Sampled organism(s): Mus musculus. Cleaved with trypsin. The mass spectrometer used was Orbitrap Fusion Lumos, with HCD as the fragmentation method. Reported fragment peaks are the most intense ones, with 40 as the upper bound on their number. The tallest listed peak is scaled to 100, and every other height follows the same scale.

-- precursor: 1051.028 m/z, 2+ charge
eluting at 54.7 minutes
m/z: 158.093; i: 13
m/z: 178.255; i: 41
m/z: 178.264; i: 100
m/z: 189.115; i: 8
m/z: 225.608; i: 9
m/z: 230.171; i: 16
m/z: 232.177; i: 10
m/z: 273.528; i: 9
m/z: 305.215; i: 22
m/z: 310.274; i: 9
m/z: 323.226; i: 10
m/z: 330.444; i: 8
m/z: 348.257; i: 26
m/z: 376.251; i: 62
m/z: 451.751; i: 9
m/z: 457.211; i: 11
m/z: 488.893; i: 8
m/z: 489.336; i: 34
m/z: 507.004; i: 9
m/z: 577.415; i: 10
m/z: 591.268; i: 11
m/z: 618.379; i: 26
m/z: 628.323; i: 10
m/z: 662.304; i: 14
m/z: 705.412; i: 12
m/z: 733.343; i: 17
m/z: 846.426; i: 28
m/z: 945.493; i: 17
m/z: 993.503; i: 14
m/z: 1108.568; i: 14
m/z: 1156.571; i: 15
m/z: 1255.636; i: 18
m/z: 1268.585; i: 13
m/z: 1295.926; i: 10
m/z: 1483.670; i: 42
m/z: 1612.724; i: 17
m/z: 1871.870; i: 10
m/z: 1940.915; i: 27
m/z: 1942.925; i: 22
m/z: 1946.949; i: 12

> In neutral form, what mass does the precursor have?
The expression (m/z − 1.00728) × 2 evaluates to 2100.041 Da.

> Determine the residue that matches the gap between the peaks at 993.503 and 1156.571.
Observed difference: 163.068. Matching residue: tyrosine (Y). Residue mass: 163.063.

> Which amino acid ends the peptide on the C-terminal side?
Arginine, R.

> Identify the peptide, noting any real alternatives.
[TMTpro]-AIESQC[Carbamidomethyl]YVIAAAQC[Carbamidomethyl]GR
How sure: firm

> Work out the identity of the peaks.
376.251 b(1)+
1483.670 y(13)+
489.336 b(2)+
846.426 y(8)+
348.257 a(1)+
618.379 b(3)+
305.215 tag ion
1255.636 b(8)+
733.343 y(7)+
945.493 y(9)+
1612.724 y(14)+
1156.571 b(7)+
1108.568 y(10)+
662.304 y(6)+
993.503 b(6)+
158.093 y(1)-NH3+
1268.585 y(11)+
705.412 b(4)+
591.268 y(5)+

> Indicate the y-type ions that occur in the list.
y5, y6, y7, y8, y9, y10, y11, y13 and y14.

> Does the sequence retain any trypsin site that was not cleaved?
Zero.

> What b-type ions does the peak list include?
b1, b2, b3, b4, b6, b7 and b8.